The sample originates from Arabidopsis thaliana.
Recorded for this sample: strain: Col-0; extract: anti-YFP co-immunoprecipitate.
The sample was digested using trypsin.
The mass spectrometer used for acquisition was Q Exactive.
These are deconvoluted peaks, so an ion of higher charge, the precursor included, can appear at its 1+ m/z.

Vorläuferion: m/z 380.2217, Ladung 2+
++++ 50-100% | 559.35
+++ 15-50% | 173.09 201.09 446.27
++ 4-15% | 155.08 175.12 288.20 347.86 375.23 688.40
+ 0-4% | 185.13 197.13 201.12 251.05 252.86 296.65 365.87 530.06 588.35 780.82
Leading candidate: AEIASLR (medium, 70%); AELASLR (very low, 30%)
Peak assignments (best match): 173.09 = a2 | 175.12 = y1 | 185.13 = internal IA | 201.09 = b2 | 201.12 = internal SL | 288.20 = y2 | 375.23 = y3 | 446.27 = y4 | 559.35 = y5 | 688.40 = y6